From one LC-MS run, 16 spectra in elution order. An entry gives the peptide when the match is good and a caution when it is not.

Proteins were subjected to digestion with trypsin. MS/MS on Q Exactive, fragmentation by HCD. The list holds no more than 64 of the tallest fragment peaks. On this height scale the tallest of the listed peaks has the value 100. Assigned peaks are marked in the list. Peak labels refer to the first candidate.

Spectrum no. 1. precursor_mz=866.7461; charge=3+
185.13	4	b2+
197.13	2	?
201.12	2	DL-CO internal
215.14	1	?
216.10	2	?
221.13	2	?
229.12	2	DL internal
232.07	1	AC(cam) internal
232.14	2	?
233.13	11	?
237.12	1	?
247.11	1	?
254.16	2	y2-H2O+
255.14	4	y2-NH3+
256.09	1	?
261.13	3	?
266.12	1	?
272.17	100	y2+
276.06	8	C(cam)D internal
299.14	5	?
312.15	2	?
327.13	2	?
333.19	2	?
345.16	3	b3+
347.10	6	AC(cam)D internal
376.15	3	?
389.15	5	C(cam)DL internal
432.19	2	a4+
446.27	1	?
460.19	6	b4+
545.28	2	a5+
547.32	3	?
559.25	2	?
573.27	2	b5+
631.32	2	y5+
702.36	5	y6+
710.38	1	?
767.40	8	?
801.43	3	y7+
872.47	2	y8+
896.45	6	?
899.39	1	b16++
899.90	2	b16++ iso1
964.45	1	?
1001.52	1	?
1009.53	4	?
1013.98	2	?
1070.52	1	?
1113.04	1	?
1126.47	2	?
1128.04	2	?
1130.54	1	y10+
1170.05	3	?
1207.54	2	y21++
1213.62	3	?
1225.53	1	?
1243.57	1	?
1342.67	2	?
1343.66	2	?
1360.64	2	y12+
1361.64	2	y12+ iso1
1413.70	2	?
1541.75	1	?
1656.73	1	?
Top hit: IAC(cam)DLVDEGHKTEEEAVAMIDPR
Est. probability: 99%
Theoretical neutral mass: 2597.2102 Da
Error: +2.4 ppm

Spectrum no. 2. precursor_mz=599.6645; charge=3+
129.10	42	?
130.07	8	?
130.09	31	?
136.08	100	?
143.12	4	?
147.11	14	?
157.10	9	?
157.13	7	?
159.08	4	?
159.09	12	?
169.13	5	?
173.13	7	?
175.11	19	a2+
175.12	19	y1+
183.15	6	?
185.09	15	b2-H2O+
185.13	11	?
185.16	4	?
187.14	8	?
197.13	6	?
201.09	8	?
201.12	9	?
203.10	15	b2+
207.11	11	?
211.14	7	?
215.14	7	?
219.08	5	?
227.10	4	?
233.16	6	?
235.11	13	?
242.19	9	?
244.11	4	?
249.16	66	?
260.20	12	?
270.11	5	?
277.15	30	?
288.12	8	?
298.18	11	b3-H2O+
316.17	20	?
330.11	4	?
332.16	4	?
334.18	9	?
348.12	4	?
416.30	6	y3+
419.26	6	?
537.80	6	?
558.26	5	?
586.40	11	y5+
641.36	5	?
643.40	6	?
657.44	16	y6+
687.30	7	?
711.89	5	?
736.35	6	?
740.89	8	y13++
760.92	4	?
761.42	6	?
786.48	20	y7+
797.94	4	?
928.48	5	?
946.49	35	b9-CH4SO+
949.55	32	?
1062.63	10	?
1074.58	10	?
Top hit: TTLAESM(ox)LFEAGIIKR at M+1
Est. probability: 90%
Theoretical neutral mass: 1794.9550 Da

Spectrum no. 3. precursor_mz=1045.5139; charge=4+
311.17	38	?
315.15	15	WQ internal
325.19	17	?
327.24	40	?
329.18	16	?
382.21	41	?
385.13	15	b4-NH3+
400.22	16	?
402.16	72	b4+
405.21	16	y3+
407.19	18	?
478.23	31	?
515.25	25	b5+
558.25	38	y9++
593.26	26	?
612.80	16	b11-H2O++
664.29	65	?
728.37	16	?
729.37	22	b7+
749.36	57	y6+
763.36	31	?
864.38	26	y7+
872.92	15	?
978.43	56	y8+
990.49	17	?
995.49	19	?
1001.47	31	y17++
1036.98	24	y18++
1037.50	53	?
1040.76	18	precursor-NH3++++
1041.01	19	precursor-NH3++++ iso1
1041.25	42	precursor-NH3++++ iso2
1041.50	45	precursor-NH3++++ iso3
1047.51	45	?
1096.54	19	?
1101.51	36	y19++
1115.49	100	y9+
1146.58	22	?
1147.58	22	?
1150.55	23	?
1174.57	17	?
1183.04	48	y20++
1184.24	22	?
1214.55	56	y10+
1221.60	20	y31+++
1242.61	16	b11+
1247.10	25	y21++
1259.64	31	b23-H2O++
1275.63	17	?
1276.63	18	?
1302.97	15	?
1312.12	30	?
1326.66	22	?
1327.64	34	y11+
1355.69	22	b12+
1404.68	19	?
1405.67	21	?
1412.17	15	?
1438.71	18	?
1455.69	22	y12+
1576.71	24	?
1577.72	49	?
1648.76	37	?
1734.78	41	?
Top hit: NSAEILTHQTFLTVEKYEATSATWQIVHNDASWETR at M+2
Est. probability: 98%
Theoretical neutral mass: 4176.0189 Da

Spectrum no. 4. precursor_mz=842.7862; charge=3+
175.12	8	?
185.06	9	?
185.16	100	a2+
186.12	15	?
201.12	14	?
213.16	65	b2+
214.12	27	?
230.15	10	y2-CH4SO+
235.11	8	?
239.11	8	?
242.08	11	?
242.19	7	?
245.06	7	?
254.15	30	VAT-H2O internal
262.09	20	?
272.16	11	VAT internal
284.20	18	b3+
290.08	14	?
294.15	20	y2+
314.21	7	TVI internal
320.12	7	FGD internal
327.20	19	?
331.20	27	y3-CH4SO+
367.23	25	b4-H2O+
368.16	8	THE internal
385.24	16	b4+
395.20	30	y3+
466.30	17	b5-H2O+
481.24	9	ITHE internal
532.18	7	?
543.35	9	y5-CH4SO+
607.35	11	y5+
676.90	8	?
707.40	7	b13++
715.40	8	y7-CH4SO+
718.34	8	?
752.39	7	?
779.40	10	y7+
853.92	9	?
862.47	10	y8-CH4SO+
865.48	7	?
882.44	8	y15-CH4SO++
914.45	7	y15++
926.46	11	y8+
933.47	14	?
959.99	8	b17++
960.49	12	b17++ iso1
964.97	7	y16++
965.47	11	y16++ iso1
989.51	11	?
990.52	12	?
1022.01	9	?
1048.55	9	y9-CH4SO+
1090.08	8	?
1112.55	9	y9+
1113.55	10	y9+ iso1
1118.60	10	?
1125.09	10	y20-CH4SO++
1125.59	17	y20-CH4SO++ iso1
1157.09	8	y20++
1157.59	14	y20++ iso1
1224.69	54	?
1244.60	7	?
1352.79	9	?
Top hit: LVATVITHELAHQWFGDLVTM(ox)K at M+1
Est. probability: 99%
Theoretical neutral mass: 2524.3148 Da

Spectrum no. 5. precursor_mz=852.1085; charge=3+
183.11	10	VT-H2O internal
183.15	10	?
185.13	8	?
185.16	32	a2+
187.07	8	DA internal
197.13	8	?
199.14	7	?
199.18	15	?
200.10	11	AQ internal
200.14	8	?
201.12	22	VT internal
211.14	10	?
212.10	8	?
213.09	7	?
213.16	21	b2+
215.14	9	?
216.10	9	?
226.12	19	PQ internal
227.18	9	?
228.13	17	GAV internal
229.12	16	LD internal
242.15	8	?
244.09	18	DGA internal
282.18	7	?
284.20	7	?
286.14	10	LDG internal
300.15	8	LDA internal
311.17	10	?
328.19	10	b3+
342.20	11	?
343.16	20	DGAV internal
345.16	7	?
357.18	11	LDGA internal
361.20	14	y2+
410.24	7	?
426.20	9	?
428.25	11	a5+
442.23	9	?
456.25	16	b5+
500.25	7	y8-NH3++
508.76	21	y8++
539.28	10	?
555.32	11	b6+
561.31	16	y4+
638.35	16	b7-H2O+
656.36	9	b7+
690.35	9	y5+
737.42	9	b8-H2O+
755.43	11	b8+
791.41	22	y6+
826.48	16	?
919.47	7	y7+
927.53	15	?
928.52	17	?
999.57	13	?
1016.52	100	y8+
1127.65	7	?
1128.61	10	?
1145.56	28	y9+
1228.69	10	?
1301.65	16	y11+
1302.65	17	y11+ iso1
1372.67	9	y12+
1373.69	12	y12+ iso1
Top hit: VLDGAVTVLDAQAGVEPQTETVWR
Est. probability: 75%
Next best: another sequence or form 25%

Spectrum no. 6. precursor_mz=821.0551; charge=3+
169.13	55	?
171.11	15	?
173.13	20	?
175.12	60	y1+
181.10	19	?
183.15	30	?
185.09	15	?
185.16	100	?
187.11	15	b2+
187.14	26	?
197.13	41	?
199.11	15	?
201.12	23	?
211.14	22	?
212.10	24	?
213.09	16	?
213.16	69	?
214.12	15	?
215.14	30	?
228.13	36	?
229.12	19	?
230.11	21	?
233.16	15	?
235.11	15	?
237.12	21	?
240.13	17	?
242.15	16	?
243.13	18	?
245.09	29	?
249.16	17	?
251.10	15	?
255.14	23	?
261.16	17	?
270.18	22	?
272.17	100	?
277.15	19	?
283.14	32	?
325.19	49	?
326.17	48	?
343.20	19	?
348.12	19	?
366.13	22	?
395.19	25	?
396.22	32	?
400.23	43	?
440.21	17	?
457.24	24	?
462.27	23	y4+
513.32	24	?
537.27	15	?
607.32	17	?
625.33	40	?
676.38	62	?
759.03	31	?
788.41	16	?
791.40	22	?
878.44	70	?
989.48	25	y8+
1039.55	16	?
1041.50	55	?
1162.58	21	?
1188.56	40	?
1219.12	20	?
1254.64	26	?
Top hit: SVPM(ox)STYLVC(cam)FAVHQFDSVTR at M+1
Est. probability: 25%
Next best: IGATATSLHHSHRQGSNMHPHGQ 20%; another sequence or form 55%
Different peptides fit this precursor.

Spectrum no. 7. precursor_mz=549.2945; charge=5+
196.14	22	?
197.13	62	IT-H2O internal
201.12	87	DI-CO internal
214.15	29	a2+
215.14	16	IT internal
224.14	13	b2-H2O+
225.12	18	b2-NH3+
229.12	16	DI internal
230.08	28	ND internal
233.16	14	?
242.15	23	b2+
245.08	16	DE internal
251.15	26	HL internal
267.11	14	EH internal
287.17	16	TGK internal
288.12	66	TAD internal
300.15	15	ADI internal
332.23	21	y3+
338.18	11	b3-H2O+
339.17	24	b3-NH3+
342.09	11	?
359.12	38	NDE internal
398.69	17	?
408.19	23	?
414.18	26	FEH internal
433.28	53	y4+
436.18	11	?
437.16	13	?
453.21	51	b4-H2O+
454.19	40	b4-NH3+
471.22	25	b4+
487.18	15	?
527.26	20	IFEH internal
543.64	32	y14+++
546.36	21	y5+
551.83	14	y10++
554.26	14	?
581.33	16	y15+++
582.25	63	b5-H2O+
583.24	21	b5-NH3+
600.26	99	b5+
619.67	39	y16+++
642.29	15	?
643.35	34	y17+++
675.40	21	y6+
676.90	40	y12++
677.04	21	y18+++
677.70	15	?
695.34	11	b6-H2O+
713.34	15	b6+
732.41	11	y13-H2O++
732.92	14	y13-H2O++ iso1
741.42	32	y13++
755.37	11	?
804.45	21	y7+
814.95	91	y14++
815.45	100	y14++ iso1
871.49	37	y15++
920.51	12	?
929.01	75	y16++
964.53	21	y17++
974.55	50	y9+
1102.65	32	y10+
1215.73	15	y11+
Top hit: QINDEITADIFEHLKGLEEITGKK at M+1
Est. probability: 99%
Theoretical neutral mass: 2740.4283 Da

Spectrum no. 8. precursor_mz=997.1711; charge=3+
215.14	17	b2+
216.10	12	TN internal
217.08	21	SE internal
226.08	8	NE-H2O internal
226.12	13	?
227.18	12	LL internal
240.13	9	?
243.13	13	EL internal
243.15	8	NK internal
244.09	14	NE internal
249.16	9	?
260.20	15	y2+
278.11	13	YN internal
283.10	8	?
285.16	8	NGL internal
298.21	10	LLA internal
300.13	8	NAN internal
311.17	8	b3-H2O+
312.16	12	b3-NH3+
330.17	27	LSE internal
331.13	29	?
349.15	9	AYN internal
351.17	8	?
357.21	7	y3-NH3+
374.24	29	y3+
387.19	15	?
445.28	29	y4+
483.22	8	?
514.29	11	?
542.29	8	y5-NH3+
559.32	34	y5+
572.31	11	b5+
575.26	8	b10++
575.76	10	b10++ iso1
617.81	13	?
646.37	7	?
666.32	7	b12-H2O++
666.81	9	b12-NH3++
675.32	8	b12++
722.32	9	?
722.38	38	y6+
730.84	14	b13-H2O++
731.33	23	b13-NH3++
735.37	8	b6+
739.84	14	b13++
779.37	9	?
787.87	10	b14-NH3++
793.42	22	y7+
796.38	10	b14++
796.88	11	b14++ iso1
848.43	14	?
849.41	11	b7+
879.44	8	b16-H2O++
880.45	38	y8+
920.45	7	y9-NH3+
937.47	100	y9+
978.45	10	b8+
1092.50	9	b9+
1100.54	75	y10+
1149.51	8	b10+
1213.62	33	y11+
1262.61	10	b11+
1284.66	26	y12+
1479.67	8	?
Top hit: LTNKDYNENGLSELLALYGSAYNANIK at M+1
Est. probability: 99%
Theoretical neutral mass: 2987.4876 Da

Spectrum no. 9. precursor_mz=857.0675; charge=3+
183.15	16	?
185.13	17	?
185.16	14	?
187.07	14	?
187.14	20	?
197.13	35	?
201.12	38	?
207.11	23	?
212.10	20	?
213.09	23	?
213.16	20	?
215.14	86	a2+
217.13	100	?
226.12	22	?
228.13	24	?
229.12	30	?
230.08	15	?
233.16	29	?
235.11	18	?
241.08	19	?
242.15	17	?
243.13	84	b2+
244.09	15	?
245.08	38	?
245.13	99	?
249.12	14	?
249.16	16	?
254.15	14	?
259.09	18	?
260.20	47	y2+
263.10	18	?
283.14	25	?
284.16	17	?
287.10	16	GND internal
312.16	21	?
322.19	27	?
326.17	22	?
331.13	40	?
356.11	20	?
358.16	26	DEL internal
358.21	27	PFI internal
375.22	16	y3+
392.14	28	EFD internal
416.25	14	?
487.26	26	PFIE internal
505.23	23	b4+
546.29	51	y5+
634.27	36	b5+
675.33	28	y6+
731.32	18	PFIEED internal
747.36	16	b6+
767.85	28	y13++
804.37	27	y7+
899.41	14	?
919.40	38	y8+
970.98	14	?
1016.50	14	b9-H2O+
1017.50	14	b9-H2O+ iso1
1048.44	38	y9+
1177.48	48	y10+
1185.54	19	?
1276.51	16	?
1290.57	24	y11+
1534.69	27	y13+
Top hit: IEFDELSTVPFIEEDEEGNDIK at M+1
Est. probability: 99%
Theoretical neutral mass: 2567.1803 Da

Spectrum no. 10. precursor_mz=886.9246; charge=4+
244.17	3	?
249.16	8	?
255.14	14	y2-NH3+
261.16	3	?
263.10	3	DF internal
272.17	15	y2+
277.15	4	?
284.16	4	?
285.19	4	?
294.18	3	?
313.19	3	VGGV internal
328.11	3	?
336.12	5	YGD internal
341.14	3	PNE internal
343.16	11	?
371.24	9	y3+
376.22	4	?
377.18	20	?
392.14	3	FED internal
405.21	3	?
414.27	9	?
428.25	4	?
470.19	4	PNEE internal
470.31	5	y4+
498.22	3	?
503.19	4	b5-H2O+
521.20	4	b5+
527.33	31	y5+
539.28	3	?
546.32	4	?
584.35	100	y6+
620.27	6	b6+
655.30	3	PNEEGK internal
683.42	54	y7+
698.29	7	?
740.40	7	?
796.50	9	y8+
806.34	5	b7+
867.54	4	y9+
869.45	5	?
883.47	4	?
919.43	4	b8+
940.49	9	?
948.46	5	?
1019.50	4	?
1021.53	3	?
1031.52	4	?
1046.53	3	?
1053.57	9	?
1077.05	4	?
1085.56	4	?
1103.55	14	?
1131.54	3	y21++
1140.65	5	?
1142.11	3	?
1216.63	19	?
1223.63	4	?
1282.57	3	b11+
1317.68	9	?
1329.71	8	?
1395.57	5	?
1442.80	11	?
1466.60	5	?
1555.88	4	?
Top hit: GQYGDVWIDFTPNEEGKGYEFEDAIVGGVVPR at M+1
Est. probability: 85%
Next best: another sequence or form 15%
Theoretical neutral mass: 3542.6630 Da

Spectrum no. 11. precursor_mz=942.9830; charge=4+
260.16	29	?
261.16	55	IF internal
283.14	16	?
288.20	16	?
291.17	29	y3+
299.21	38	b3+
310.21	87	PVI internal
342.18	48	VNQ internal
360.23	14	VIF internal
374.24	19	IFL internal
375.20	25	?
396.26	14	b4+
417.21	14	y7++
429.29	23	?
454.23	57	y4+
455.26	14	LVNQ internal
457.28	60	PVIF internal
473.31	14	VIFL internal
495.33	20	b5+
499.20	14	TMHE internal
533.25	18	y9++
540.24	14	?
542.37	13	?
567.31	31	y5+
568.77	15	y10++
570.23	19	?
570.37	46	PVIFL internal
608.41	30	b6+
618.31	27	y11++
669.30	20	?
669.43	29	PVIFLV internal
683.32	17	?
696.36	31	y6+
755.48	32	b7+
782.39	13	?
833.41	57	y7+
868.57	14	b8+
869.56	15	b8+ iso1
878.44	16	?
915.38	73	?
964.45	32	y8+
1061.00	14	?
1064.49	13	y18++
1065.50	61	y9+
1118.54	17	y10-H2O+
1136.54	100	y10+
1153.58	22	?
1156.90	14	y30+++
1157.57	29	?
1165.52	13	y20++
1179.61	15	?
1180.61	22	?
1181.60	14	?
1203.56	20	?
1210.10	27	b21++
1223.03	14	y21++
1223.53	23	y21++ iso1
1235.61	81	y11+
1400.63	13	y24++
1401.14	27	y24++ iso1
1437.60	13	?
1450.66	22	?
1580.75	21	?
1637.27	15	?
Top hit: LGKPVIFLVNQLDSDKC(cam)DFDNIVATMHEIYGSK at M+2
Est. probability: 90%
Next best: LGKPVIFLVN(deam)QLDSDKC(cam)DFDNIVATMHEIYGSK at M+1 5%
A deamidated peptide is hard to tell from a heavier isotope of the unmodified one.
Theoretical neutral mass: 3765.8746 Da

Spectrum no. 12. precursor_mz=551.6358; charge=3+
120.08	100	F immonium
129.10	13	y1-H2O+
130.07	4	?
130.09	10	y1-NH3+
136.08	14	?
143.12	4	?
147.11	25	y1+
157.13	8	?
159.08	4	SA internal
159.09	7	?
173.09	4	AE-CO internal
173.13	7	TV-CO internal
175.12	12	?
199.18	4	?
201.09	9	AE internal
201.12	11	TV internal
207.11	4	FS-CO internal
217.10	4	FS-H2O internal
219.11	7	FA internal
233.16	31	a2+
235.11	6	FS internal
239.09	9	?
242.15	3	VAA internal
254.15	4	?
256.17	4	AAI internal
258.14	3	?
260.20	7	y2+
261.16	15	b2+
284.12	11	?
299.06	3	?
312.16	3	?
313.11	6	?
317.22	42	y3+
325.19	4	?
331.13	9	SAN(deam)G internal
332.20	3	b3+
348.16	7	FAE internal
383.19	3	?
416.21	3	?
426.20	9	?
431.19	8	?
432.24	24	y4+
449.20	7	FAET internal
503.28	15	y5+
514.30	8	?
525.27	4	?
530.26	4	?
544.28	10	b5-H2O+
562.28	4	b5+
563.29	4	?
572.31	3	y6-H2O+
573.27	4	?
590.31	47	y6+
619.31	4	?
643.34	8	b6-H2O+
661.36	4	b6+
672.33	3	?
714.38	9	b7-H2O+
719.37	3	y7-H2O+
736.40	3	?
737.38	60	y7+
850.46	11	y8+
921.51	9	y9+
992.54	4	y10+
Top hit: LFAETVAAIFSAN(deam)GIK
Est. probability: 99%
Theoretical neutral mass: 1651.8821 Da
Error: +2.1 ppm

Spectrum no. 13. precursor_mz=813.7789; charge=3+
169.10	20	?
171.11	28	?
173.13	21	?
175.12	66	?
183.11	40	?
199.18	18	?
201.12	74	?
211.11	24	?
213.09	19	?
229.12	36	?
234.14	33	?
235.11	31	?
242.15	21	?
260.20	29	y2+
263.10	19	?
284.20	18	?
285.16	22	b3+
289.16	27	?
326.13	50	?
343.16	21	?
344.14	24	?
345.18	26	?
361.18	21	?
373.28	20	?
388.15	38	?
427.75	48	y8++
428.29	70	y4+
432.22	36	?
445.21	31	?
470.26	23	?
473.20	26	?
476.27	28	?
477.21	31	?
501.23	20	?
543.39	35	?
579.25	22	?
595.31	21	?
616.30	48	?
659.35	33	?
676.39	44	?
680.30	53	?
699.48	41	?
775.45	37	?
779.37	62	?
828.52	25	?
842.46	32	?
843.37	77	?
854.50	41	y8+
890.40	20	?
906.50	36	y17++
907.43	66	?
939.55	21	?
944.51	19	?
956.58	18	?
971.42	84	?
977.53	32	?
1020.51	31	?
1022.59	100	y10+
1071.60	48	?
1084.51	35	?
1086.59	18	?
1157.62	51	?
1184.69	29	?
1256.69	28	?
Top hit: GVQPMLDAVIDYLPAPTDIPAIK at M+2
Est. probability: 85%
Next best: another sequence or form 15%
Theoretical neutral mass: 2436.2974 Da

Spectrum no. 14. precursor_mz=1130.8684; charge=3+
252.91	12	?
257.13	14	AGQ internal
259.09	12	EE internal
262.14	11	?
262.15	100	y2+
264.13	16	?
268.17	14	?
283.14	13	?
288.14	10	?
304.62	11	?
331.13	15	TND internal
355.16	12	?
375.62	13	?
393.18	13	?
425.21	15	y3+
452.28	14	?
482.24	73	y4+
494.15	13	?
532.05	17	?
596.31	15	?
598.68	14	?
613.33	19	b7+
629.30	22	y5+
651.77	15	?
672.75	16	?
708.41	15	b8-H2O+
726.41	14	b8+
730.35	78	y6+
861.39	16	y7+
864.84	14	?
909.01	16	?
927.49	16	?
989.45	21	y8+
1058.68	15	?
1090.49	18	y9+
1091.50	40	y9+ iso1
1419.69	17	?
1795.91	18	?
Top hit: AALTAGQIAEEAQYFSFGTNDLTQMTFGYSR at M+2
Est. probability: 80%
Next best: AALTAGQIAEEAQYFSFGTN(deam)DLTQMTFGYSR at M+1 5%
A deamidated peptide is hard to tell from a heavier isotope of the unmodified one.

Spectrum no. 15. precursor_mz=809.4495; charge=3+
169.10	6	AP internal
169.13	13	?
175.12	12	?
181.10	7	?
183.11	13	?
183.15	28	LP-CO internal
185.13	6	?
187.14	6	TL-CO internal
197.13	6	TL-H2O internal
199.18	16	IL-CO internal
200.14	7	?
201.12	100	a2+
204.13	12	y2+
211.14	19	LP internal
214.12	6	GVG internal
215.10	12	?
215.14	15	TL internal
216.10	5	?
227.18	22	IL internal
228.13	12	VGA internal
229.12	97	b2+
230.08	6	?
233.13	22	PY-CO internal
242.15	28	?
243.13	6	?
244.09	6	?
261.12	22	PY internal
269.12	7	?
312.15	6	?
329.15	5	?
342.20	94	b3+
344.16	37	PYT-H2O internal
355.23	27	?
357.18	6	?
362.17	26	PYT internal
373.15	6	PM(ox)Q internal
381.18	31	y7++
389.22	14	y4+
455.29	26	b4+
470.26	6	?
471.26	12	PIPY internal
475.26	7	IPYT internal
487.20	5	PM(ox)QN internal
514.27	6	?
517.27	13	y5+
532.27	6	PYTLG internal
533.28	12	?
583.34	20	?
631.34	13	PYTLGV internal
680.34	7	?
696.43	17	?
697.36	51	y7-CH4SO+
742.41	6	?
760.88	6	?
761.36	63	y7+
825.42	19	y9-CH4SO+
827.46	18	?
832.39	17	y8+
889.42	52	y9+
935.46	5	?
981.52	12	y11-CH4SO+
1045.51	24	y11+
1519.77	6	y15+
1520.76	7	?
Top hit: DILLKLPIPYTLGVGAPM(ox)QNAGK at M+1
Est. probability: 90%
Theoretical neutral mass: 2424.3451 Da

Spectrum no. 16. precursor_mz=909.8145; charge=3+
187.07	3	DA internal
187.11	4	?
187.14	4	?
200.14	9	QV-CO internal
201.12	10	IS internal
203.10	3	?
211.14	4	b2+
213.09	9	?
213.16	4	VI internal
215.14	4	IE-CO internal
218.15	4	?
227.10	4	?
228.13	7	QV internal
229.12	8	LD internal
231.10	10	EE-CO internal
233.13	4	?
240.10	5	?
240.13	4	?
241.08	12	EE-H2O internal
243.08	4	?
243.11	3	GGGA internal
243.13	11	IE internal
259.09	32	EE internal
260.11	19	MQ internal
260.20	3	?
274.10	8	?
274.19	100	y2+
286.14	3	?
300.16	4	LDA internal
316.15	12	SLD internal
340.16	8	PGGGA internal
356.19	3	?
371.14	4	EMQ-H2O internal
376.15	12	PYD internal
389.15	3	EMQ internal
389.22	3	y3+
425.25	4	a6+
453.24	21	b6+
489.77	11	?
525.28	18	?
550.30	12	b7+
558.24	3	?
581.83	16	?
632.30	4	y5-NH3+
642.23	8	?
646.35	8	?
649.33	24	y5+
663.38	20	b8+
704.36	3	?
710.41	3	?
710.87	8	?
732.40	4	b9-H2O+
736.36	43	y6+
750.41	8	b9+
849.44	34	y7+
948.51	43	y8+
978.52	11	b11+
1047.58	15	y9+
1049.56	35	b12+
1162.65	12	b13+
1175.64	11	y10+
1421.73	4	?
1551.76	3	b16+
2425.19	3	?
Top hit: LPGGGAPISLDAIEEMQVVISPYDVR at M+1
Est. probability: 90%
Next best: PLGGGAPISLDAIEEMQVVISPYDVR at M+1 10%
The peaks leave doubt about the order of one residue pair.
Theoretical neutral mass: 2725.3997 Da